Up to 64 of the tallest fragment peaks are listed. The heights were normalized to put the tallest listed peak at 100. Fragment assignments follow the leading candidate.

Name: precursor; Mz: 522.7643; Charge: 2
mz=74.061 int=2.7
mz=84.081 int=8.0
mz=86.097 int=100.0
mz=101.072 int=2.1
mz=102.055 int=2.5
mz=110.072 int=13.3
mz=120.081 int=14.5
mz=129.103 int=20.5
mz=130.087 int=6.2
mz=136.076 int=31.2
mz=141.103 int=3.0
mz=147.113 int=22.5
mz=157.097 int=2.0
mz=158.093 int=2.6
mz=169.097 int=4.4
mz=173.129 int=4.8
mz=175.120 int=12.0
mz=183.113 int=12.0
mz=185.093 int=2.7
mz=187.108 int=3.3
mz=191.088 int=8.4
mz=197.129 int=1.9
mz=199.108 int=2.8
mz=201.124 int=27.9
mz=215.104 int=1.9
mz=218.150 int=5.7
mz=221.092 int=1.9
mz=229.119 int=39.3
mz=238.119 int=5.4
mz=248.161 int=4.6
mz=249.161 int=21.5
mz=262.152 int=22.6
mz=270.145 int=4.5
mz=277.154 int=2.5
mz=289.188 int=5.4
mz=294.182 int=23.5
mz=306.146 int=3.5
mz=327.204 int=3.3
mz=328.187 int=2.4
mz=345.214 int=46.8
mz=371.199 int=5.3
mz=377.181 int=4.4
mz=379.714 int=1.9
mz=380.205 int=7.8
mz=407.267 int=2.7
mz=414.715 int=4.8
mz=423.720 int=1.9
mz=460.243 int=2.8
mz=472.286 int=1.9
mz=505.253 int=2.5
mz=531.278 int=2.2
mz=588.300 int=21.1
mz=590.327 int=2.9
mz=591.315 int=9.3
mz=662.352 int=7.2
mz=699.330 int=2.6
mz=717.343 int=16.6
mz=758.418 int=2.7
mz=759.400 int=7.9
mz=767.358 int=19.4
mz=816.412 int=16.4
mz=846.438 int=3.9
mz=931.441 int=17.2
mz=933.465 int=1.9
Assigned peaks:
* 147.113 = y(1) +K
* 248.161 = y(2) +T
* 345.214 = y(3) +P
* 460.243 = y(4) +D
* 531.278 = y(5) +A
* 588.300 = y(6) +G
* 717.343 = y(7) +E
* 816.412 = y(8) +V
* 931.441 = y(9) +D
* 229.119 = b(2) +ID
* 328.187 = b(3) +V
* 129.103 = y(1)-H2O
* 130.087 = y(1)-NH3
* 327.204 = y(3)-H2O
* 699.330 = y(7)-H2O
* 201.124 = a(2)
* 187.108 = DV-CO internal
* 199.108 = PT internal
* 215.104 = DV internal
* 74.061 = immonium T
* 84.081 = immonium K-NH3
* 86.097 = immonium L/I
* 102.055 = immonium E
Hits:
  IDVEGADPTK (confidence 0.99)
Bonds covered: 9 of 9
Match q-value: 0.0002
Source protein: Translation initiation factor IF-2 (infB, A0ABY3YYQ4)
Residues: 625-634
Species: Streptomyces rimosus
Observed mass: 1043.514 Da
Order not fixed by the main ion series: none

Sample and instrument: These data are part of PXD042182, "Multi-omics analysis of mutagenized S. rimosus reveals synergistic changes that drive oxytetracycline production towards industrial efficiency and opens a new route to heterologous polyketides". Organism: Streptomyces rimosus subsp. rimosus. Sample details: material: cells. The enzyme used for digestion was trypsin. The experiment used Q Exactive HF as its mass spectrometer. The software merged each recognised isotope cluster into one peak at charge 1.